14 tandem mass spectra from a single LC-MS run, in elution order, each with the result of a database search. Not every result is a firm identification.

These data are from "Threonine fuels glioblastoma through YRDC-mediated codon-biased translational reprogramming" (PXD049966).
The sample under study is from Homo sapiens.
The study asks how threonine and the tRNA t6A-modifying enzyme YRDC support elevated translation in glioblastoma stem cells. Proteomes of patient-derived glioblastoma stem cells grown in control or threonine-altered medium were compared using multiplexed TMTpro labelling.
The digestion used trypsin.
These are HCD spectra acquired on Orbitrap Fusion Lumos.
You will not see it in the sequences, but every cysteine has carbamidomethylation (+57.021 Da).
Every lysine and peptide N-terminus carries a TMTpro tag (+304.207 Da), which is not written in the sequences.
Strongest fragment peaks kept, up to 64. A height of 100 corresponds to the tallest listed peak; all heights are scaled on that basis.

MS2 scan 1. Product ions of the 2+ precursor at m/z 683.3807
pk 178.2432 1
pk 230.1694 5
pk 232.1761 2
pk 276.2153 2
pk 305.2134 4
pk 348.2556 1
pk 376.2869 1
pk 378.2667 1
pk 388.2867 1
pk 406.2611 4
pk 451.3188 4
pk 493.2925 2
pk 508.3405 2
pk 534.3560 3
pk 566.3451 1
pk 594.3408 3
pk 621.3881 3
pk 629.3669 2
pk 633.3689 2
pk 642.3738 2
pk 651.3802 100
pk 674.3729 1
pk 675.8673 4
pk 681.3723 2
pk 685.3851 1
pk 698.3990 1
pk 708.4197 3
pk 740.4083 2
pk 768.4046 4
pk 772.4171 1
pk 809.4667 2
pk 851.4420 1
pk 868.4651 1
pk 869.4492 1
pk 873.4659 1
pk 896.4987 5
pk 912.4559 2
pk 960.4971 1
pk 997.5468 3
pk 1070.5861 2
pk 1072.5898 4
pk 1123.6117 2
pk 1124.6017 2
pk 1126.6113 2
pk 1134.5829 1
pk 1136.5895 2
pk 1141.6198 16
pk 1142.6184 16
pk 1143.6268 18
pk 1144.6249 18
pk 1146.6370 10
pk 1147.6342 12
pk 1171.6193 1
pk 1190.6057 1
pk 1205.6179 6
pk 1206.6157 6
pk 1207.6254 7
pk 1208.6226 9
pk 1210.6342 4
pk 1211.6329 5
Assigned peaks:
ion	m/z
y1 +K	451.32
y3 +SM(ox)	685.39
y4 +S	772.42
y5 +T	873.47
y6 +S	960.50
b1 +T	406.26
b2 +S	493.29
b3 +T	594.34
b4 +S	681.37
b5 +S	768.40
y2-CH4SO	534.36
y3-CH4SO	621.39
y4-CH4SO	708.42
y5-CH4SO	809.47
y6-CH4SO	896.50
b6-CH4SO	851.44
a1	378.27
a3	566.35
a5	740.41
precursor-CH4SO++	651.38
precursor-H2O++	674.37
tag ion	305.21
Leading candidate: TSTSSM(ox)K [strong, 90%]

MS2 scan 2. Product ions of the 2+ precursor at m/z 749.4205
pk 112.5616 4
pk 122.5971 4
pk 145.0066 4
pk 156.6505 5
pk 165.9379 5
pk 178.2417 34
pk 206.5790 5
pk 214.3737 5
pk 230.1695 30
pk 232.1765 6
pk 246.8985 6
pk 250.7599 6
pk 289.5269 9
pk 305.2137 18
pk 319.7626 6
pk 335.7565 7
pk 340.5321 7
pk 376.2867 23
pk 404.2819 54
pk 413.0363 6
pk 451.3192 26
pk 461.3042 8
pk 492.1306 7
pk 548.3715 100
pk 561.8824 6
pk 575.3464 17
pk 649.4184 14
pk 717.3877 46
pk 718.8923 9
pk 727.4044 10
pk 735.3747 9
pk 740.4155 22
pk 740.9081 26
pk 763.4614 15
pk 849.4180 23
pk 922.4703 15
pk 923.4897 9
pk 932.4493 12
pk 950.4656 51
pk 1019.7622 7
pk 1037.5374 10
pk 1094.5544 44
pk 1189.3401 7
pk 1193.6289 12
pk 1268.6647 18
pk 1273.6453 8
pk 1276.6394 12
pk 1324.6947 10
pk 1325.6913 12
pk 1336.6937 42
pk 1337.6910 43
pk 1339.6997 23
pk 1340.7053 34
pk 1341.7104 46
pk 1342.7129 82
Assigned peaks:
ion	m/z
y1 +K	451.32
y2 +P	548.37
y3 +T	649.42
y4 +N	763.46
y5 +C	923.49
y6 +N	1037.54
y7 +G	1094.55
b1 +V	404.28
b2 +G	461.30
b3 +N	575.35
b4 +C	735.37
b5 +N	849.42
b6 +T	950.47
b6-H2O	932.45
a1	376.29
a6	922.47
precursor-H2O++	740.42
precursor-NH3++	740.91
tag ion	305.21
Leading candidate: VGNCNTPK [very strong, 99%]

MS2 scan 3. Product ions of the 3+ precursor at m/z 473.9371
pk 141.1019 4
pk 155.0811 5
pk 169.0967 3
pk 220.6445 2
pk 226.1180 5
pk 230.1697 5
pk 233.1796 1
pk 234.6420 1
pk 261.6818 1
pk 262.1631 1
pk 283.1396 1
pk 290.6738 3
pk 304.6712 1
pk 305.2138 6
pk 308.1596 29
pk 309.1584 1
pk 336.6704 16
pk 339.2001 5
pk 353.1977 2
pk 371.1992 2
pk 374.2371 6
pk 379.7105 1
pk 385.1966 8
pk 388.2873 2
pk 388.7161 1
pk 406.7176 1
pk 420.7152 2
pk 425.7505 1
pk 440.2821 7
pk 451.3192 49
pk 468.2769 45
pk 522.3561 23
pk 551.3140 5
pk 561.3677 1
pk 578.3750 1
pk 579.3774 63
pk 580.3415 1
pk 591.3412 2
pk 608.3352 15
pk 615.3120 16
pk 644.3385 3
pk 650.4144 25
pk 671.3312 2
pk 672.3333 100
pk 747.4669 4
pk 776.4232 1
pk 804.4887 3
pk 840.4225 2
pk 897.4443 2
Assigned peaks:
ion	m/z
y1 +K	451.32
y2 +A	522.36
y2++	261.68
y3 +G	579.38
y4 +A	650.41
y5 +P	747.47
y5++	374.24
y6 +G	804.49
b1 +Y	468.28
b2 +M(ox)	615.31
b3 +G	672.33
b5 +PA	840.42
b6 +G	897.44
y3-H2O	561.37
b2-CH4SO	551.31
b3-CH4SO	608.34
b5-CH4SO	776.42
a1	440.28
a3	644.34
int. PA-CO	141.10
int. GP	155.08
int. PA	169.10
int. GPA	226.12
int. GPAG	283.14
tag ion	305.21
Leading candidate: YM(ox)GPAGAK via the M+1 peak [very strong, 99%]

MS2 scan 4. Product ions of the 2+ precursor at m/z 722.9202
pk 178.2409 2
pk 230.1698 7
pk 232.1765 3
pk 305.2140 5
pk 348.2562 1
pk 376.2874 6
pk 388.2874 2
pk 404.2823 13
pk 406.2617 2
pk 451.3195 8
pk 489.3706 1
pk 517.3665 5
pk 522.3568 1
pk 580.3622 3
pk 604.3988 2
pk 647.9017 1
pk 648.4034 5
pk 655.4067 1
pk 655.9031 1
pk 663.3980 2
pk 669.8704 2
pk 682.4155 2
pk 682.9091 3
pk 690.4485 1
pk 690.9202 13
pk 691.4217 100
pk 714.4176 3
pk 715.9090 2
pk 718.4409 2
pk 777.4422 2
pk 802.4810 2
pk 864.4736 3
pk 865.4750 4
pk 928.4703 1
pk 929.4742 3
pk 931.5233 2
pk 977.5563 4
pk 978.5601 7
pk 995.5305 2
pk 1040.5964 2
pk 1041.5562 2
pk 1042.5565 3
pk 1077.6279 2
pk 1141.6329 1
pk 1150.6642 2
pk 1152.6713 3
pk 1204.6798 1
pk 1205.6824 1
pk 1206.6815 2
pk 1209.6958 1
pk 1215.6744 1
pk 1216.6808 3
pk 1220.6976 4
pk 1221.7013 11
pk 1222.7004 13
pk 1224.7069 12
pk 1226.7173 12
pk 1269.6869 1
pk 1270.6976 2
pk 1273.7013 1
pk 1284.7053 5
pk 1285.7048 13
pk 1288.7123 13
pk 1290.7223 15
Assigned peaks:
ion	m/z
y1 +K	451.32
y2 +E	580.36
y5 +SNM(ox)	928.47
y6 +L	1041.56
b1 +V	404.28
b2 +L	517.37
b3 +S	604.40
b4 +N	718.44
b5 +M(ox)	865.48
y3-CH4SO	663.40
y4-CH4SO	777.44
y5-CH4SO	864.47
y6-CH4SO	977.56
a1	376.29
a2	489.37
a4	690.45
precursor-CH4SO++	690.92
tag ion	305.21
Leading candidate: VLSNM(ox)EK [strong, 85%]

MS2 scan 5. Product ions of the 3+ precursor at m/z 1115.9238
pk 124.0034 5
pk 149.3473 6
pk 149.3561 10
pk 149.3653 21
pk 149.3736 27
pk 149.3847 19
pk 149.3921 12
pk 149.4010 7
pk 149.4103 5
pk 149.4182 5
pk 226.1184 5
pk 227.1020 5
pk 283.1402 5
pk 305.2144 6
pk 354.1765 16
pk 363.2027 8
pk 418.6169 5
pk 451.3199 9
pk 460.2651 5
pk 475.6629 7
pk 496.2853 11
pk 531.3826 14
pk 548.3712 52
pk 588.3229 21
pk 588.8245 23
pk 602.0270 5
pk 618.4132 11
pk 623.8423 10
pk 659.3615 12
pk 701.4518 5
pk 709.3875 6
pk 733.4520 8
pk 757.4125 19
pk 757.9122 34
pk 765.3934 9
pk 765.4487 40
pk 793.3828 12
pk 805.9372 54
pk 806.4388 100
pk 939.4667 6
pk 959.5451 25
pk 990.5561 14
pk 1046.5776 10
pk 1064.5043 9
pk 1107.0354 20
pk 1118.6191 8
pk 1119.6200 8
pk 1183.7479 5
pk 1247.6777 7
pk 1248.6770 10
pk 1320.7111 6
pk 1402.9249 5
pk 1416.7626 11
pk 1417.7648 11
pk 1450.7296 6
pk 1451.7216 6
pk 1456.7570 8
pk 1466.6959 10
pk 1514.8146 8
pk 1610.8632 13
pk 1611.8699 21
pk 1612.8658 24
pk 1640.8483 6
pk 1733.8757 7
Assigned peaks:
ion	m/z
y1 +K	451.32
y2 +P	548.37
y4 +GQ	733.45
y6 +PE	959.55
y7 +S	1046.58
y9 +TT	1248.68
y11 +PA	1416.76
y12++ +P	757.41
y13 +P	1610.86
y13++	805.94
b2 +LL	531.38
b3 +S	618.41
b4 +M(ox)	765.45
b7 +PGA	990.56
b8 +Q	1118.62
b4-CH4SO	701.45
int. PGA	226.12
int. GQP	283.14
int. PGAQ	354.18
int. PPPA	363.20
tag ion	305.21
y12++ isotope	757.91
y13++ isotope	806.44
b8 isotope	1119.62
y11 isotope	1417.76
y13 isotope	1611.87
y13 2nd isotope	1612.87
Leading candidate: LLSM(ox)PGAQGAAAAGSEPPPATTSPEGQPK via the M+3 peak [very strong, 99%]

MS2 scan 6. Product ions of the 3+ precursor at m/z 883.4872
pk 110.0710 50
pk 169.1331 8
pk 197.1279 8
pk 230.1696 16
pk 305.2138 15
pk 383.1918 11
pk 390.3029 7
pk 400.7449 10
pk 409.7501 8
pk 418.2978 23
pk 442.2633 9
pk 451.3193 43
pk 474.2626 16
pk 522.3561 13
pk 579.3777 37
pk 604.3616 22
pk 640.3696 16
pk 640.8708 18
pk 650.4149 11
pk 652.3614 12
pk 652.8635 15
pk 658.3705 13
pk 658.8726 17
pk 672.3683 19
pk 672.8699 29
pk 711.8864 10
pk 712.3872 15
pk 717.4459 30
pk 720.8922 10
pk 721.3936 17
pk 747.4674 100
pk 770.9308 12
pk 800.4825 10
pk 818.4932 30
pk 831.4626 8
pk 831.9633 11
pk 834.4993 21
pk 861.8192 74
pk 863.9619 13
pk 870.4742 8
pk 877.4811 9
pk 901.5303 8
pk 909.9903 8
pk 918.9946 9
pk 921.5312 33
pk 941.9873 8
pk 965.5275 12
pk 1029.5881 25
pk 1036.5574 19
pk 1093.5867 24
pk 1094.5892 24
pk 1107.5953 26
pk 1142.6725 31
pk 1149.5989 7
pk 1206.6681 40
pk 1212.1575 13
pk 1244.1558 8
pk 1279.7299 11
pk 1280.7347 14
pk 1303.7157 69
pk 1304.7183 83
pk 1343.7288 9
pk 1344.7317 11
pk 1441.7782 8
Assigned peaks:
ion	m/z
y1 +K	451.32
y2 +A	522.36
y3 +G	579.38
y4 +A	650.41
y5 +P	747.47
y6 +S	834.50
y7 +S	921.53
y8 +D	1036.56
y9 +A	1107.60
y11 +PV	1303.72
y11++	652.36
b1 +L	418.30
b3 +GE	604.36
b4 +L	717.45
b5 +T	818.49
b6 +M(ox)	965.53
b7 +Q	1093.59
b8 +L	1206.67
b9 +H	1343.73
b9++	672.37
b10++ +P	720.89
b5-H2O	800.48
b6-CH4SO	901.53
b7-CH4SO	1029.59
b8-CH4SO	1142.67
b9-CH4SO	1279.73
b10-H2O++	711.89
b10-NH3++	712.39
b15-NH3++	941.99
a1	390.30
int. PV-CO	169.13
int. PV	197.13
int. PVAD	383.19
immonium H	110.07
tag ion	305.21
y11++ isotope	652.86
b9++ isotope	672.87
b10++ isotope	721.39
b7 isotope	1094.59
b9-CH4SO isotope	1280.73
y11 isotope	1304.72
b9 isotope	1344.73
Leading candidate: LGELTM(ox)QLHPVADSSPAGAK via the M+2 peak [very strong, 99%]

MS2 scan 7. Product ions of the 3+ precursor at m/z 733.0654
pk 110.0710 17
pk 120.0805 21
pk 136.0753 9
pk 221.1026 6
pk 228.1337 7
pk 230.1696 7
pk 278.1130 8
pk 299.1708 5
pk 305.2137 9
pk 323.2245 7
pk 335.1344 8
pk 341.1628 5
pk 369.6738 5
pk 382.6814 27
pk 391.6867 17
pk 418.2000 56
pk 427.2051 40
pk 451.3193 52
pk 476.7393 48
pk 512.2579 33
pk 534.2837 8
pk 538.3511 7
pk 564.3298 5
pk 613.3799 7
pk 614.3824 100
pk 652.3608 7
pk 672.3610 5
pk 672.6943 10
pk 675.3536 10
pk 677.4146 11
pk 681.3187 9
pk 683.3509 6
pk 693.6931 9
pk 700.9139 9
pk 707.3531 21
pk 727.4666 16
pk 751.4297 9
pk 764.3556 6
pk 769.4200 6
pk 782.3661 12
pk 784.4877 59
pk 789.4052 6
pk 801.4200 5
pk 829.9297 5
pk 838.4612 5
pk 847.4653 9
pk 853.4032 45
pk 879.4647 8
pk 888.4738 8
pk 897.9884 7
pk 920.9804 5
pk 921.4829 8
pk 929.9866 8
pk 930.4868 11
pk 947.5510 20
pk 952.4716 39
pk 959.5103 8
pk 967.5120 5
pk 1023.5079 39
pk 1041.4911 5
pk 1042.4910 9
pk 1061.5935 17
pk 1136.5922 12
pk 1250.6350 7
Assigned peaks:
ion	m/z
y1 +K	451.32
y2 +Y	614.38
y3 +I	727.47
y4 +G	784.49
y5 +Y	947.55
y6 +N	1061.59
b2 +ND	534.28
b3 +M(ox)	681.32
b4 +T	782.37
b5 +A	853.40
b6 +V	952.47
b7 +A	1023.51
b8 +L	1136.59
b9 +N	1250.64
b4-H2O	764.36
b5-CH4SO	789.41
b6-CH4SO	888.47
b7-CH4SO	959.51
int. LN	228.13
int. NY	278.11
int. ALN	299.17
int. NYG	335.13
immonium Y	136.08
tag ion	305.21
Leading candidate: NDM(ox)TAVALNYGIYK [very strong, 99%]

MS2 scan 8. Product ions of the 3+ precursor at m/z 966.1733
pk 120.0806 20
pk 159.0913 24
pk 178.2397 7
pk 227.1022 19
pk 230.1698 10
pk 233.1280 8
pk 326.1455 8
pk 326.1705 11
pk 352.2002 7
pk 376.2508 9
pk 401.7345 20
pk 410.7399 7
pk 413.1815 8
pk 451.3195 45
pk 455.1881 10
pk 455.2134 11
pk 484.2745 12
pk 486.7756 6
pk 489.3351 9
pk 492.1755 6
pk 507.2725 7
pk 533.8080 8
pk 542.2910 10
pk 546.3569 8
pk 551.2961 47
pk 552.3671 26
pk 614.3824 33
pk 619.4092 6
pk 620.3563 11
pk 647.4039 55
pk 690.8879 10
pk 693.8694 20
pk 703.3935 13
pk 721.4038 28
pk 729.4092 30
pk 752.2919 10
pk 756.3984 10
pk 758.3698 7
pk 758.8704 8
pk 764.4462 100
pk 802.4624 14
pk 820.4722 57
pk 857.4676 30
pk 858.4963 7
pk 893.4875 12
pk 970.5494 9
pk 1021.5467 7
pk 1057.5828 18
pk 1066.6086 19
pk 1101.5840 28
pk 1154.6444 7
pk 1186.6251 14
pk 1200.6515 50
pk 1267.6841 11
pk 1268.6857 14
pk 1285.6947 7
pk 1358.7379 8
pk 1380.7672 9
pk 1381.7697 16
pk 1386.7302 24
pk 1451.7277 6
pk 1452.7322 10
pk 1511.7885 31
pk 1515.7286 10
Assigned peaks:
ion	m/z
y1 +K	451.32
y2 +T	552.37
y4 +PD	764.45
y5 +E	893.49
y6 +Q	1021.55
y10	1515.73
y10++	758.37
b2 +DS	507.27
b3 +I	620.36
b4 +T	721.40
b5 +V	820.47
b7 +FV	1066.61
b9 +SN	1267.68
b10 +L	1380.77
y10-CH4SO	1451.73
b4-H2O	703.39
b5-H2O	802.46
int. SM(ox)QE	492.18
int. PYSM(ox)QE	752.29
immonium F	120.08
y10++ isotope	758.87
b9 isotope	1268.69
b10 isotope	1381.77
y10-CH4SO isotope	1452.73
Leading candidate: DSITVFVSNLPYSM(ox)QEPDTK via the M+1 peak [very strong, 98%]

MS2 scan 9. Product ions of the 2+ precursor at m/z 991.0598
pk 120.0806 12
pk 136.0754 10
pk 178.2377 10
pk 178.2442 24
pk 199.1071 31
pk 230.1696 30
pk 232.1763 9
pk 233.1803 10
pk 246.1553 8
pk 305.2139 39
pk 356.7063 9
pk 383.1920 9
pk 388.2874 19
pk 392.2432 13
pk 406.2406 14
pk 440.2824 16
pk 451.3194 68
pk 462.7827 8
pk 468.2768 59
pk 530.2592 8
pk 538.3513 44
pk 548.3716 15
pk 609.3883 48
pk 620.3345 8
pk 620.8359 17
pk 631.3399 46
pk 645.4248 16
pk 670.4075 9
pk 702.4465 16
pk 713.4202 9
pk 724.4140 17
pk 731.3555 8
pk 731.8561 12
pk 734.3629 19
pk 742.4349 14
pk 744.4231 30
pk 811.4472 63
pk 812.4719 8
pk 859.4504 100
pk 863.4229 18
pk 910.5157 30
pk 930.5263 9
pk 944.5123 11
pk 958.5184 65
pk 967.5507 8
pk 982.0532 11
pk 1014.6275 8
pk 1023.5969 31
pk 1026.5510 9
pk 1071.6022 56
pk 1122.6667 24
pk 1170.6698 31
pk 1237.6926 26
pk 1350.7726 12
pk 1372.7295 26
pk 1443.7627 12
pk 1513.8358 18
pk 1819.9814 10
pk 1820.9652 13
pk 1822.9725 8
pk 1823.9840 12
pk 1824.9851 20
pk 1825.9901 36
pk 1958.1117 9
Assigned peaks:
ion	m/z
y1 +K	451.32
y2 +S	538.35
y3 +A	609.39
y4 +D	724.41
y5 +S	811.45
y6 +V	910.52
y7 +L	1023.60
y8 +V	1122.67
y9 +D	1237.69
y10 +L	1350.77
y11 +Y	1513.84
b1 +Y	468.28
b2 +Y	631.34
b3 +L	744.42
b4 +D	859.45
b5 +V	958.52
b6 +L	1071.60
b7 +V	1170.67
b9 +SD	1372.73
b10 +A	1443.76
a1	440.28
a5	930.53
precursor-H2O++	982.05
immonium Y	136.08
tag ion	305.21
Leading candidate: YYLDVLVSDASK [very strong, 99%]

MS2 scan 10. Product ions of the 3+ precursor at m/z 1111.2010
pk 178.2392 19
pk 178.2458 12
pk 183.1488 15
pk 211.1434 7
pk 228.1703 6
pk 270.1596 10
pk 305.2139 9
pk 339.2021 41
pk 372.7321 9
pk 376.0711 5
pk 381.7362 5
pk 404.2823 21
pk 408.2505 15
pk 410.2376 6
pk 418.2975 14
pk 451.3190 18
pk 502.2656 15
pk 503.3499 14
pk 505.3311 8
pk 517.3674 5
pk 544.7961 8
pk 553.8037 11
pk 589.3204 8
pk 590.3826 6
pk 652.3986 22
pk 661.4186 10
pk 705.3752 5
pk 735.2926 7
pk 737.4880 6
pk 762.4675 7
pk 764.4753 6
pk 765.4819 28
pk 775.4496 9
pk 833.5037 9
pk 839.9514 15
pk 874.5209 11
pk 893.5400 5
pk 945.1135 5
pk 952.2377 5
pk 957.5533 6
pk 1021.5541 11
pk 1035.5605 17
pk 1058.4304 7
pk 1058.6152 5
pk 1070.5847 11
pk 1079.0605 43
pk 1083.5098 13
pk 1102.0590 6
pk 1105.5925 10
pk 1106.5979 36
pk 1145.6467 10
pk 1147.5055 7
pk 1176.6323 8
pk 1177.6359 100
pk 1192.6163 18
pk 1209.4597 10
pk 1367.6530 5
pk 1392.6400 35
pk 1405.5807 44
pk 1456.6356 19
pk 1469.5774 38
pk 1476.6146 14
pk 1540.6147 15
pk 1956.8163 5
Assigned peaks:
ion	m/z
y10	1209.46
y12 +PY	1469.58
y12++	735.29
y13 +A	1540.61
b1 +V	404.28
b2 +V	503.35
b3 +S	590.38
b4 +A	661.42
b5 +T	762.47
b6 +A	833.50
b8 +SD	1035.56
b9 +A	1106.60
b10 +A	1177.64
y9-CH4SO	1058.43
y12-CH4SO	1405.58
y13-CH4SO	1476.61
int. PLQ	339.20
int. APLQ	410.24
int. PLQY	502.27
tag ion	305.21
Leading candidate: VVSATASDAAPLQYLAPYSGCSM(ox)GEYFR [strong, 90%]

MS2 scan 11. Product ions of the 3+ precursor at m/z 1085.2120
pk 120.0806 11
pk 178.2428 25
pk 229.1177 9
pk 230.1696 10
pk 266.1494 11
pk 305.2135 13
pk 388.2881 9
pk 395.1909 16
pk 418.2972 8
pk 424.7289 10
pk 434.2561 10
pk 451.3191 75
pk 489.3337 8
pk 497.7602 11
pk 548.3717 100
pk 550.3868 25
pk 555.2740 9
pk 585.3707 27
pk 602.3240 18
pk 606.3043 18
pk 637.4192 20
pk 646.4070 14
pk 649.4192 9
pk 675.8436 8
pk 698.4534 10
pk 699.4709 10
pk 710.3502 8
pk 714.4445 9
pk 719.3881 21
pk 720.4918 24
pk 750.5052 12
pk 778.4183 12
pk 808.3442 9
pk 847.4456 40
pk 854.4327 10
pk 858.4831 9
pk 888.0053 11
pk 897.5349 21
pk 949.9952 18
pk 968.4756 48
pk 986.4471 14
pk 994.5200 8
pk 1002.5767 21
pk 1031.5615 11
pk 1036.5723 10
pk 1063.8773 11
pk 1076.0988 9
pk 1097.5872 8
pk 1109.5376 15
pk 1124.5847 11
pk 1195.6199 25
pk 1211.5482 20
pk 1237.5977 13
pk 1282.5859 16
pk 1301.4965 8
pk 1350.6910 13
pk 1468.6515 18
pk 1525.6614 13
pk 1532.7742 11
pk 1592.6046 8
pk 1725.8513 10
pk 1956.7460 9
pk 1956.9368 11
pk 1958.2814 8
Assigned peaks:
ion	m/z
y5	585.37
y6 +L	698.45
y7 +C	858.48
y9 +EH	1124.58
y10 +A	1195.62
b3 +GED	606.30
b4 +L	719.39
b5 +Q	847.45
b6 +F	994.52
b7 +D	1109.54
b8 +Q	1237.60
b9 +L	1350.69
y16-CH4SO	1725.85
b11-H2O	1532.77
immonium F	120.08
tag ion	305.21
Leading candidate: GEDLQFDQLISSM(ox)SSVAEHCLPSLLR via the M+1 peak [strong, 90%]

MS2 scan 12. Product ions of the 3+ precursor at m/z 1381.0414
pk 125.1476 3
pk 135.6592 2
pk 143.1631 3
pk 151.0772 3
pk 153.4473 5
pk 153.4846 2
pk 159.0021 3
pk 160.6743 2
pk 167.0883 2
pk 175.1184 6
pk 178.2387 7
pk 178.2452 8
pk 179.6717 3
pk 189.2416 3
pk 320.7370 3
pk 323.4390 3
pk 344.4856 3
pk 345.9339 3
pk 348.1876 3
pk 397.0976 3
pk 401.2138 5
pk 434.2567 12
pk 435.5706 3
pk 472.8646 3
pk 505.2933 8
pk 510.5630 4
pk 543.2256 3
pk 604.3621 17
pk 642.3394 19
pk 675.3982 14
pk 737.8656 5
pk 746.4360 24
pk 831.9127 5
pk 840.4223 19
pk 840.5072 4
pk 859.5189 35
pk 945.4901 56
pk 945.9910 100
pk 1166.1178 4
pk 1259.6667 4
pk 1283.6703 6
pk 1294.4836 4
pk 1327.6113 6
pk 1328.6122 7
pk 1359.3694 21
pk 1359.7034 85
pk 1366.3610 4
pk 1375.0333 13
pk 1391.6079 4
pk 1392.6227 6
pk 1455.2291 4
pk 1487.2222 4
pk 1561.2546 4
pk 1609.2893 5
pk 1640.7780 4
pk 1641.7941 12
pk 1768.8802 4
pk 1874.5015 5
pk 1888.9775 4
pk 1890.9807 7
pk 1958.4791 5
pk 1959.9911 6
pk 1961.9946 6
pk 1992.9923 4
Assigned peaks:
ion	m/z
y1 +R	175.12
y3 +PE	401.21
y10	1283.67
y10++	642.34
y14++	840.42
y16++ +PL	945.49
y29++	1640.78
b1 +E	434.26
b2 +A	505.29
b3 +V	604.36
b4 +A	675.40
b5 +A	746.44
b6 +L	859.52
y14-NH3++	831.91
y16++ isotope	945.99
Leading candidate: EAVAALPPDVTTQSVM(ox)GFDPLPPSDTIYSYVRPER via the M+2 peak [strong, 85%]

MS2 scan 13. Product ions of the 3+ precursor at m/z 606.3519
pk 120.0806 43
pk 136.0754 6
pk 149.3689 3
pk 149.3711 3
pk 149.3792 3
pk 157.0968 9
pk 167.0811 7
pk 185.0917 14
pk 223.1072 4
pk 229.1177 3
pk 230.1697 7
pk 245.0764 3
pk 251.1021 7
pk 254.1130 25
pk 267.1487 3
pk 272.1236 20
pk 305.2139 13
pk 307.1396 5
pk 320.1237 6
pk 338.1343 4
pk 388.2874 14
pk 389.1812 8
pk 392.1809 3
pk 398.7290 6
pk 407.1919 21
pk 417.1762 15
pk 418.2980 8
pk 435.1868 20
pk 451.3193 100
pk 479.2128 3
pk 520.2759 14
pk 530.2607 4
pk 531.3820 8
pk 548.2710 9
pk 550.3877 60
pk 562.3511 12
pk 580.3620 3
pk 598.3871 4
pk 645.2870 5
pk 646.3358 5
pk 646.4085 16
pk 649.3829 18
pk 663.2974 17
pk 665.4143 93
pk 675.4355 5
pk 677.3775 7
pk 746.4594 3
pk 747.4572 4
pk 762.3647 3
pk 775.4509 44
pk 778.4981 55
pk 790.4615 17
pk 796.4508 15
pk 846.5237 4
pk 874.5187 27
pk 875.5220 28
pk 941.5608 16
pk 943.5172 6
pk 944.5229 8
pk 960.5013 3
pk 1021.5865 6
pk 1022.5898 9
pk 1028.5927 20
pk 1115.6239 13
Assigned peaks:
ion	m/z
y1 +K	451.32
y2 +E	580.36
y3 +S(-h2o)	649.38
y4 +F	796.45
y4++	398.73
y5 +F	943.52
b1 +L	418.30
b2 +L	531.38
b3 +D	646.41
b4 +E	775.45
b5 +V	874.52
b6 +F	1021.59
y2-H2O	562.35
a4	747.46
a5	846.52
immonium F	120.08
tag ion	305.21
b5 isotope	875.52
Leading candidate: LLDEVFFS(-h2o)EK [weak, 60%] / LLDEVFFSE(-h2o)K [very weak, 30%]

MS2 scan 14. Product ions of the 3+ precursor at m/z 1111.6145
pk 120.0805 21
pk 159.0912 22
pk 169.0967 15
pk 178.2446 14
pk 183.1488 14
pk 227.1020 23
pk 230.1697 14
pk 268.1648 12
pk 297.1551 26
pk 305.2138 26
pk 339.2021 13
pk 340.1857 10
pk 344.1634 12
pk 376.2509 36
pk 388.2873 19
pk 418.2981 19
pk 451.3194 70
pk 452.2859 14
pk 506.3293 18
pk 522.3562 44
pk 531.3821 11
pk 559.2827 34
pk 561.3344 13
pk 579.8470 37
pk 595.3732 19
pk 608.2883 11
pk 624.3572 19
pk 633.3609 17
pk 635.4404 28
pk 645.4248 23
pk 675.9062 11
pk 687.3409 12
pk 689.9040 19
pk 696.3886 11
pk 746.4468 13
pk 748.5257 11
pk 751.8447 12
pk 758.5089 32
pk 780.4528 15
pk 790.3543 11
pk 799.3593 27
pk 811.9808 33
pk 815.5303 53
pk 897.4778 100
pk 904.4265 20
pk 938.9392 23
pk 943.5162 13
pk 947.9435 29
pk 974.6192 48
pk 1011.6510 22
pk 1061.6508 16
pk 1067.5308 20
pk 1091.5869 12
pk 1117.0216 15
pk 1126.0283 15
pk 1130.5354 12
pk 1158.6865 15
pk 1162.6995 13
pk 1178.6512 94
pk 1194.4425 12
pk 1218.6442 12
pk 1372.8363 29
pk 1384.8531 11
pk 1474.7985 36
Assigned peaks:
ion	m/z
y5	559.28
y6 +Q	687.34
y8 +PI	897.48
y11 +PAL	1178.65
y14 +PAQ	1474.80
b1 +I	418.30
b2 +I	531.38
b3 +N	645.42
b4 +L	758.51
b5 +G	815.53
b7 +PV	1011.65
b8 +M(ox)	1158.69
b10 +LI	1384.85
int. LGP	268.16
int. QPA	297.16
int. PIQ	339.20
int. PVM(ox)	344.16
int. LPIQ	452.29
tag ion	305.21
Leading candidate: IINLGPVM(ox)LISEEQPAQPALPIQPEGTR via the M+1 peak [strong, 90%]